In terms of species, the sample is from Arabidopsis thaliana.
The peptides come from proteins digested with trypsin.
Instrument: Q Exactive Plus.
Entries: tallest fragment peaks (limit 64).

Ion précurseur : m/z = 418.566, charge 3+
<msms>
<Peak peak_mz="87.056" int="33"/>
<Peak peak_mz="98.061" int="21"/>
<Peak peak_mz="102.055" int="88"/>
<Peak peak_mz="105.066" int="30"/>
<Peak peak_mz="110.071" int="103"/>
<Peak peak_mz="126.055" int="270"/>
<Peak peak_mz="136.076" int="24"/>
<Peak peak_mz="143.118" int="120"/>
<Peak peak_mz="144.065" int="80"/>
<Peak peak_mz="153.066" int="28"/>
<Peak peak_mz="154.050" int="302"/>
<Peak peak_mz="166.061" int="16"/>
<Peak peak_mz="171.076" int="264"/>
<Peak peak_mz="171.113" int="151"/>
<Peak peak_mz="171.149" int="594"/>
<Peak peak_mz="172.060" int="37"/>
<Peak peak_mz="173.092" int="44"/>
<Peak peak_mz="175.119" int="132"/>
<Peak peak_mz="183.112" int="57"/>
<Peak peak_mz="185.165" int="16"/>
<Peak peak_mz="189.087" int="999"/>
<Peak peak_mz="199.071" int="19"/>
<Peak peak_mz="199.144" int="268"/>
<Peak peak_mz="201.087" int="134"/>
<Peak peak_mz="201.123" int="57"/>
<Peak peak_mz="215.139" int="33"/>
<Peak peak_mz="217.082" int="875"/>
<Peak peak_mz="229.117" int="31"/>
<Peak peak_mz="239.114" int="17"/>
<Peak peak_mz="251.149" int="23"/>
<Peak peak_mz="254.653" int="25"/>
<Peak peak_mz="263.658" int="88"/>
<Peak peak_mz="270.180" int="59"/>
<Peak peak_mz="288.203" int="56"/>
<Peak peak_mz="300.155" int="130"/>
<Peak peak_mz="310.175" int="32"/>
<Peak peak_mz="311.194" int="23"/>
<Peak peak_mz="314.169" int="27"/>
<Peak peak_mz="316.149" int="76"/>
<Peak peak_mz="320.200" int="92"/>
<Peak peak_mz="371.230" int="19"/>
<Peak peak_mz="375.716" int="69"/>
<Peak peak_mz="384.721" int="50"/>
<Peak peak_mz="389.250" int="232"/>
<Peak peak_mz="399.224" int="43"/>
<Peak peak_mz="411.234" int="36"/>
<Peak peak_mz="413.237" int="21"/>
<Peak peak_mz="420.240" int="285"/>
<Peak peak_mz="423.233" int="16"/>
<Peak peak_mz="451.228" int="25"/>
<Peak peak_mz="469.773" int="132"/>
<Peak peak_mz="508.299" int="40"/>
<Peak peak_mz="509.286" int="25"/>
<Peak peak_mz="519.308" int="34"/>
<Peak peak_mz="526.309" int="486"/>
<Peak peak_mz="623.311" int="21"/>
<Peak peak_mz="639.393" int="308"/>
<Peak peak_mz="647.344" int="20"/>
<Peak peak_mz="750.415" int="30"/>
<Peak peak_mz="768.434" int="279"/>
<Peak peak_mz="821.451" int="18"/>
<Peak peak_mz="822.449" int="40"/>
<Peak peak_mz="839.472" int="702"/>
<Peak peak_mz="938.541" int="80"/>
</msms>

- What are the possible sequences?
  1) SEVVAEIHTLR, probability 0.99

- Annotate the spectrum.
  y1 = 175.119, y2 = 288.203, y3 = 389.250, y4 = 526.309, y4++ = 263.658, y5 = 639.393, y5++ = 320.200, y6 = 768.434, y6++ = 384.721, y7 = 839.472, y7++ = 420.240, y8 = 938.541, y8++ = 469.773, y9++ = 519.308, b2 = 217.082, b3 = 316.149, y4-H2O = 508.299, y4-NH3 = 509.286, y4-H2O++ = 254.653, y5-H2O++ = 311.194, y6-H2O++ = 375.716, y7-NH3 = 822.449, y7-H2O++ = 411.234, b2-H2O = 199.071, a2 = 189.087, VA-CO internal = 143.118, VA internal = 171.113, VV-CO internal = 171.149, AE-CO internal = 173.092, VV internal = 199.144, AE internal = 201.087, EV-CO internal = 201.123, TL internal = 215.139, EV internal = 229.117, HT internal = 239.114, IH internal = 251.149, VVA internal = 270.180, VAE internal = 300.155, AEI internal = 314.169, EVVA internal = 399.224, VAEI internal = 413.237, AEIH internal = 451.228, Imm-E = 102.055, Imm-H = 110.071

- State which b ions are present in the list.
  b2 and b3.

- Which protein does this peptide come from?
  Acetyl-CoA carboxylase 1 (ACC1, Q38970), residues 625 to 635; it is shared, with other genes numbering 8.